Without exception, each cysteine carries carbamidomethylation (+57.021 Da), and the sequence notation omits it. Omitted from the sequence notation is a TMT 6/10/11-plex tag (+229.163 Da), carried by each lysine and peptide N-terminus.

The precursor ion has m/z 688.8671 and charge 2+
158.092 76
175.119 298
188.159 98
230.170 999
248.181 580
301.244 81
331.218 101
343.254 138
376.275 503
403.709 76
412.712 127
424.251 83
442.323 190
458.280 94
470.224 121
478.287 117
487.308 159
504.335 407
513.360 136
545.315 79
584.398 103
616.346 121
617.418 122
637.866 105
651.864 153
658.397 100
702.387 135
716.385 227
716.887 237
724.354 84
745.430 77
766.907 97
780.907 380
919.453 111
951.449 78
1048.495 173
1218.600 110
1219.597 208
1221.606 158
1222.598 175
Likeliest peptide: VESLSQEAER (fairly high)
Mods: only the fixed ones; Formula: C54[13C]4H98N15[15N]O22; Mass error: +3.7 ppm; Share of listed intensity explained: 28%; Bond coverage: 6 of 9; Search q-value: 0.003; Species: Homo sapiens; Observed mass: 1375.720 Da
Matched peaks:
230.170	tag ion
175.119	y1
1048.495	y9
919.453	y8
658.397	b4
458.280	b2
301.244	a1
545.315	b3
745.430	b5
158.092	y1-NH3

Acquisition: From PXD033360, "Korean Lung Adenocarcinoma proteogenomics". This one is from Homo sapiens. Sample details: material: lung tissue; clinical group: never-smoker lung adenocarcinoma without EGFR or ALK alteration; extract: tryptic peptides, high-pH reversed-phase fraction, global proteome; fraction: 19. Proteins were proteolysed with trypsin. Run on Q Exactive, fragmented with HCD.